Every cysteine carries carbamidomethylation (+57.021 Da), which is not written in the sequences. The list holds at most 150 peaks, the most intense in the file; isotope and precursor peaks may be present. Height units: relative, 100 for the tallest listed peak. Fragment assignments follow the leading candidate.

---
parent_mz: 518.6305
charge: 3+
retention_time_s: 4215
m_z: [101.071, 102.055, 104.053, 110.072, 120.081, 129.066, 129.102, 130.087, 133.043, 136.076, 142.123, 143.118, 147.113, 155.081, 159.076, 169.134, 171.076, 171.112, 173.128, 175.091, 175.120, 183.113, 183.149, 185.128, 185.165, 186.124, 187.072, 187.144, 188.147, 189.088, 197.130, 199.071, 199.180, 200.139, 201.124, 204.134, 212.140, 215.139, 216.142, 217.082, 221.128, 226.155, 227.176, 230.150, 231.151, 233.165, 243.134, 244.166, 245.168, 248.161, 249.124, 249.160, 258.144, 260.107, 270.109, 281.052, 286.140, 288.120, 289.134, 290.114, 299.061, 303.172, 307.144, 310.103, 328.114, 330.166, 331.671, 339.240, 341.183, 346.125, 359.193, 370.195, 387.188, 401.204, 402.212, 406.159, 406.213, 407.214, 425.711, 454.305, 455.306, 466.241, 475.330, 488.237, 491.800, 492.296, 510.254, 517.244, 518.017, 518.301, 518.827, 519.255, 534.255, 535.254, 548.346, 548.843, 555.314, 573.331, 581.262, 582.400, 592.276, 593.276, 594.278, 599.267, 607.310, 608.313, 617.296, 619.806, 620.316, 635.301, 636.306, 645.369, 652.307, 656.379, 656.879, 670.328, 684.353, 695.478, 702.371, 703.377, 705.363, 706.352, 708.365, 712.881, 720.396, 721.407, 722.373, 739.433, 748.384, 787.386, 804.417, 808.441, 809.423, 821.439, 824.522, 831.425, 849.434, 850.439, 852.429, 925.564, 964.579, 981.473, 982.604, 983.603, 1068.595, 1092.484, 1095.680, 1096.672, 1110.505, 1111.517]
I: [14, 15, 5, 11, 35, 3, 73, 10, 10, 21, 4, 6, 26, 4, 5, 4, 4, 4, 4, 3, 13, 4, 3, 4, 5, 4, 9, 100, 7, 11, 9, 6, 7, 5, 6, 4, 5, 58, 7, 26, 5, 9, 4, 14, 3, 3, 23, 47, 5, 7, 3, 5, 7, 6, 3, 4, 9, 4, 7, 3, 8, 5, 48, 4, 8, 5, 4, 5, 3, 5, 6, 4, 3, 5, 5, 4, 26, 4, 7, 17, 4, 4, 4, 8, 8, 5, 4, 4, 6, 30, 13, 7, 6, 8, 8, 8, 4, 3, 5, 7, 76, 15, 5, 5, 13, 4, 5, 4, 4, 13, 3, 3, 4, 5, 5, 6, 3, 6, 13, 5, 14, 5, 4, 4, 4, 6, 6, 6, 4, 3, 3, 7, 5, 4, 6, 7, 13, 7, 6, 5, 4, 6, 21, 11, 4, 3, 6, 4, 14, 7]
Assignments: 102.055 (E immonium) | 129.102 (y1-H2O) | 130.087 (y1-NH3) | 147.113 (y1) | 215.139 (a2) | 216.142 (a2 isotope) | 226.155 (y2-H2O) | 243.134 (b2) | 244.166 (y2) | 245.168 (y2 isotope) | 270.109 (int. GTE-H2O) | 288.120 (int. GTE) | 328.114 (int. ESE-H2O) | 330.166 (b3) | 339.240 (y3-H2O) | 346.125 (int. ESE) | 387.188 (int. SELG) | 401.204 (int. ELGT) | 454.305 (y4) | 455.306 (y4 isotope) | 491.800 (y9^2) | 548.346 (y10^2) | 548.843 (y10^2 isotope) | 582.400 (y5) | 656.379 (y12^2) | 656.879 (y12^2 isotope) | 695.478 (y6) | 824.522 (y7) | 925.564 (y8) | 964.579 (y9-H2O) | 982.604 (y9) | 983.603 (y9 isotope) | 1095.680 (y10)
Peptide: IESELGTEIKPIPK, very high
PTMs: none | Monoisotopic mass: 1552.8712 Da | Protein: RNA helicase (DPMN_150876, A0A9D4J6E5) | Location: 404-417 | Order not fixed by the main ion series: I1-E2, P11-I12

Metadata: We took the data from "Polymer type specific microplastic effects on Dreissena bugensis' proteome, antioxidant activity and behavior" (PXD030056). Source species: Dreissena rostriformis bugensis. Conditions of this sample: material: digestive gland. Protein cleavage by trypsin. Run on Q Exactive HF-X.